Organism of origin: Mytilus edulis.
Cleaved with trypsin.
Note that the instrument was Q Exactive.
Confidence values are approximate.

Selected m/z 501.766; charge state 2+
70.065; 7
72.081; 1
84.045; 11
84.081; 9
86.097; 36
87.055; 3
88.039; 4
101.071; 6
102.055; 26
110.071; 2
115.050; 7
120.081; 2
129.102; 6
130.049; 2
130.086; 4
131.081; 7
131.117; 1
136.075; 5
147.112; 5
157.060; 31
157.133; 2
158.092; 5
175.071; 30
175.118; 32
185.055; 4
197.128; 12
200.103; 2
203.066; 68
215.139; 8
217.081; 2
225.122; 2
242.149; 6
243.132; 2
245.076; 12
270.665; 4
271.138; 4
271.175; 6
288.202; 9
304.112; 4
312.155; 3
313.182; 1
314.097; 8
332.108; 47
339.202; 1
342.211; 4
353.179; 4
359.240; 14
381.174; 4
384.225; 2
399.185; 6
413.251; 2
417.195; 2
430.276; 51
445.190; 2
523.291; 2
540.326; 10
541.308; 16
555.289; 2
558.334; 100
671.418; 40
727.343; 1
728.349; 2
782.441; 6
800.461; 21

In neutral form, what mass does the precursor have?
In daltons, 1001.517, from (m/z − 1.00728) × 2.

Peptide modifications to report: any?
Nope.

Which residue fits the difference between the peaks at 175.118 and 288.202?
Taking the difference yields 113.084, in agreement with leucine or isoleucine (L/I), residue mass 113.084.

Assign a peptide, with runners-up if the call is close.
SDEIQAAIR, probability 99%

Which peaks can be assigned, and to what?
- immonium E-H2O, 84.045
- immonium L/I, 86.097
- immonium D, 88.039
- immonium Q, 101.071
- immonium E, 102.055
- y1-NH3, 158.092
- a2, 175.071
- y1, 175.118
- b2-H2O, 185.055
- internal QA, 200.103
- b2, 203.066
- internal EI-CO, 215.139
- internal DE-CO, 217.081
- internal EI-H2O, 225.122
- internal IQ, 242.149
- internal EI, 243.132
- internal DE, 245.076
- internal QAA, 271.138
- y2-NH3, 271.175
- y2, 288.202
- a3, 304.112
- b3-H2O, 314.097
- b3, 332.108
- y3-NH3, 342.211
- y3, 359.240
- internal IQAA, 384.225
- y4-NH3, 413.251
- a4, 417.195
- y4, 430.276
- b4, 445.190
- y5-NH3, 541.308
- y5, 558.334
- y6, 671.418
- y7, 800.461

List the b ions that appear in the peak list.
b2, b3 and b4.

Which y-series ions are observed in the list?
y1, y2, y3, y4, y5, y6 and y7.

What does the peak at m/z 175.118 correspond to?
The peak at m/z 175.118 belongs to y1, i.e. the last residue (R), charge 1+.

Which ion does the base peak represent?
Peak m/z 558.334 -> y5: the last 5 residues (QAAIR), charge 1+.